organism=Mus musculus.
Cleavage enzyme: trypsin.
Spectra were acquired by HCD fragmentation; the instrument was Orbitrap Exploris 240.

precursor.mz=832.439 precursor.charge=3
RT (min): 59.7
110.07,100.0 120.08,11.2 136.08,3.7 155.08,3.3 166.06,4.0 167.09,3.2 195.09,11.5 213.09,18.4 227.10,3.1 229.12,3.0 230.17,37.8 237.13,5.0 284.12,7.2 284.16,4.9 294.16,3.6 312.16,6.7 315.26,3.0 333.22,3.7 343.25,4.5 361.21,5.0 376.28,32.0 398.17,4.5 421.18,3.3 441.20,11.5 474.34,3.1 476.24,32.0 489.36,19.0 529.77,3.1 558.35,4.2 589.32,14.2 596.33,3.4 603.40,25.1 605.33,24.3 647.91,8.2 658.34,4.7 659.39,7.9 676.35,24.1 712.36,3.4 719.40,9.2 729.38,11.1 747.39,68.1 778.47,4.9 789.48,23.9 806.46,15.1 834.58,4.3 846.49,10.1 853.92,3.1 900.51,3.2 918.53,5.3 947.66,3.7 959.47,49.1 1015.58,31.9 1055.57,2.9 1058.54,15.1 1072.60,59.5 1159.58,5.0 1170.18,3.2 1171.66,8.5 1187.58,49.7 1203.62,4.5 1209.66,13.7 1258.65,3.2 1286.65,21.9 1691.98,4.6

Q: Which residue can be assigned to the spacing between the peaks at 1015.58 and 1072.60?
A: Difference 57.02, in line with glycine (G) (residue mass 57.02).

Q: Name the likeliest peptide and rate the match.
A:
  [TMT6plex]-MDISAPDVEVHGPEWNLK[TMT6plex] 99%

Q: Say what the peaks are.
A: 376.28: y1 | 489.36: y2 | 603.40: y3 | 789.48: y4 | 918.53: y5 | 1015.58: y6 | 1072.60: y7 | 1209.66: y8 | 605.33: y8²⁺ | 719.40: y10²⁺ | 361.21: b1 | 476.24: b2 | 589.32: b3 | 676.35: b4 | 747.39: b5 | 959.47: b7 | 1058.54: b8 | 1187.58: b9 | 1286.65: b10 | 712.36: b11²⁺ | 853.92: b14²⁺ | 900.51: y5-H2O | 1055.57: y7-NH3 | 596.33: y8-H2O²⁺ | 658.34: b4-H2O | 729.38: b5-H2O | 333.22: a1 | 1159.58: a9 | 1258.65: a10 | 155.08: internal GP | 167.09: internal HG-CO | 195.09: internal HG | 213.09: internal PD | 227.10: internal PE | 229.12: internal DI | 237.13: internal VH | 284.12: internal APD | 294.16: internal VHG | 312.16: internal PDV | 421.18: internal HGPE | 441.20: internal PDVE | 110.07: imm H | 230.17: cleaved tag

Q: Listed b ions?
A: b1, b2, b3, b4, b5, b7, b8, b9, b10, b11 and b14.